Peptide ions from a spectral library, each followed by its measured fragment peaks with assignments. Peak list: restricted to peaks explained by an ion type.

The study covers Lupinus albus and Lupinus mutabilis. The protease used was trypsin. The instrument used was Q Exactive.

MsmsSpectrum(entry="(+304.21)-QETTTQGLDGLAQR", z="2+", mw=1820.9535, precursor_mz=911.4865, data=[(175.122, 32, "y1"), (286.153, 10, "y2-NH3"), (303.182, 13, "y2"), (305.213, 21, "tag ion"), (357.191, 5, "y3-NH3"), (374.219, 5, "y3"), (433.269, 50, "b1"), (544.323, 100, "y5"), (562.313, 20, "b2"), (663.361, 12, "b3"), (829.453, 21, "y8"), (847.445, 6, "b5-H2O"), (865.471, 8, "b5"), (902.477, 46, "prec-H2O²⁺"), (993.521, 7, "b6"), (1058.555, 14, "y10"), (1159.604, 17, "y11"), (1260.662, 26, "y12"), (1278.641, 23, "b9"), (1389.703, 30, "y13")])
Confidence: 99%

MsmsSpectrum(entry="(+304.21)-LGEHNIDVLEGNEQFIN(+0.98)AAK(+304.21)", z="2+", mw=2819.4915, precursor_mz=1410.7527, data=[(305.213, 14, "tag ion"), (418.297, 26, "b1"), (438.175, 4, "internal GEHN"), (451.318, 43, "y1"), (475.320, 8, "b2"), (522.354, 29, "y2"), (593.392, 100, "y3"), (604.360, 26, "b3"), (708.418, 79, "y4"), (741.418, 23, "b4"), (821.507, 10, "y5"), (855.461, 30, "b5"), (862.938, 7, "b13²⁺"), (926.969, 10, "b14²⁺"), (940.546, 8, "a6"), (968.551, 35, "b6"), (1083.569, 48, "b7"), (1182.640, 28, "b8"), (1295.723, 24, "b9"), (1396.737, 14, "y10"), (1401.738, 48, "prec-H2O²⁺"), (1424.768, 29, "b10"), (1525.776, 10, "y11"), (1595.815, 8, "b12"), (1737.909, 8, "y13"), (1852.920, 20, "b14"), (2228.096, 29, "b17")])
Confidence: 99%